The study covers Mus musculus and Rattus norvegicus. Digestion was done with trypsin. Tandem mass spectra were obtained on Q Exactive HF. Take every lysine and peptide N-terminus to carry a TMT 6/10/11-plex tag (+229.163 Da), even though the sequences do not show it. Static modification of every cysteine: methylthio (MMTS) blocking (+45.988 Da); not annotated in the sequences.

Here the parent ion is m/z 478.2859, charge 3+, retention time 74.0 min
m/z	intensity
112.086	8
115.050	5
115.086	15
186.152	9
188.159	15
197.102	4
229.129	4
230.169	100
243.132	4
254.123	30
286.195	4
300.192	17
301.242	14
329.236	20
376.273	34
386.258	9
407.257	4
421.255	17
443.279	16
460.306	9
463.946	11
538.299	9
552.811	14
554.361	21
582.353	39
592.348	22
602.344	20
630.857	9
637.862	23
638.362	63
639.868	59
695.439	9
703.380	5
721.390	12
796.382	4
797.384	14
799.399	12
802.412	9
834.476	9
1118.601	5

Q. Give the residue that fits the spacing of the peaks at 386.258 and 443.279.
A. gap=57.021; residue=glycine (G); residue mass=57.021

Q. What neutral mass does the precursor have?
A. 1431.836 Da, from (m/z − 1.00728) × 3.

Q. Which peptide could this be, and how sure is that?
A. VGGRLEDTK, probability 0.99

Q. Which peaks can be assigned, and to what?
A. 112.086 -> imm R-NH3, 230.169 -> intact tag, 300.192 -> b4²⁺, 301.242 -> a1, 329.236 -> b1, 376.273 -> y1, 386.258 -> b2, 421.255 -> b6²⁺, 443.279 -> b3, 552.811 -> y8²⁺, 582.353 -> b4-NH3, 592.348 -> y3, 695.439 -> b5-NH3, 703.380 -> y4-H2O, 721.390 -> y4, 834.476 -> y5

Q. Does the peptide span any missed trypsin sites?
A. 1, C-terminal to R4.

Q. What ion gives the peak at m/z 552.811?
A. That peak, m/z 552.811, is y8²⁺: the last 8 residues (GGRLEDTK), charge 2+.

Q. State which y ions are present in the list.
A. y1, y3, y4, y5 and y8.